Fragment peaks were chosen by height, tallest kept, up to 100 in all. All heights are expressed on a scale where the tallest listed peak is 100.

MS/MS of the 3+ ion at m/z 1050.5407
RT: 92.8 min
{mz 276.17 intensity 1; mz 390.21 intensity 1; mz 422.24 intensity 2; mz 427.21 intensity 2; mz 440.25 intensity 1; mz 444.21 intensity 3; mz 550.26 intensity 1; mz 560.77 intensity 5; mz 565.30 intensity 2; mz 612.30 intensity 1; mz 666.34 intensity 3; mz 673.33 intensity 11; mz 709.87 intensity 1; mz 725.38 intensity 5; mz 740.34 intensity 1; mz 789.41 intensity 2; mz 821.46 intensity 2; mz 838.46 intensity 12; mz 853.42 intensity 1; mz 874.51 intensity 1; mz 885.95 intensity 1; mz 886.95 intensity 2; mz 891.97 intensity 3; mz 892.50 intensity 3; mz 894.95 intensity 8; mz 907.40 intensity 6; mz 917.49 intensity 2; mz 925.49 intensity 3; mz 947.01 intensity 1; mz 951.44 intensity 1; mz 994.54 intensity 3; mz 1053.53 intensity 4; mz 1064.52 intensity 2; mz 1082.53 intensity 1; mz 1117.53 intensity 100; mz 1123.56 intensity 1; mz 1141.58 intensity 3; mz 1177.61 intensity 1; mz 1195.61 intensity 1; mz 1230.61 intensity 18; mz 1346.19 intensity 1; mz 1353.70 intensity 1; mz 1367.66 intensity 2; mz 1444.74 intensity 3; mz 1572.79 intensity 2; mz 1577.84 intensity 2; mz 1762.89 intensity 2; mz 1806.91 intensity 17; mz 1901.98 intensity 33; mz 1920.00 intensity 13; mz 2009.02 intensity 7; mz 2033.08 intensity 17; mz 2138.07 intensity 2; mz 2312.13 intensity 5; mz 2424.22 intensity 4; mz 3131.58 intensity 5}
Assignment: TVGDAPALLSSEPEPIQTLIPLSM(ox)PDANTR [0.99]
PTMs: oxidation on M24
Chemical formula: C136H225N35O48S
Theoretical neutral mass: 3148.5962 Da
Precursor mass error: +1.3 ppm
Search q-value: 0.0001
Order taken from the database: T1-A5, P6-A7, P13-E14, P15-I16, P21-L22, S23-M24, P25-A27, T29-R30
Explained peaks: 276.17 [y2], 390.21 [y3], 673.33 [y6], 907.40 [y8], 1117.53 [y10], 1230.61 [y11], 1444.74 [y13], 1572.79 [y14], 891.97 [y16 2+], 2009.02 [y18], 2138.07 [y19], 2312.13 [y21], 1353.70 [y25 2+], 444.21 [b5], 612.30 [b7], 725.38 [b8], 838.46 [b9], 925.49 [b10], 1141.58 [b12], 1367.66 [b14], 1806.91 [b18], 1920.00 [b19], 2033.08 [b20], 1053.53 [y10-CH4SO], 550.26 [y10-H2O 2+], 1123.56 [b12-H2O], 1901.98 [b19-H2O], 440.25 [PIQT internal], 565.30 [PEPIQ internal], 666.34 [PEPIQT internal]

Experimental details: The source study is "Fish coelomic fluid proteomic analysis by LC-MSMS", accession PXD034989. Digested with trypsin. Acquisition instrument: timsTOF Pro.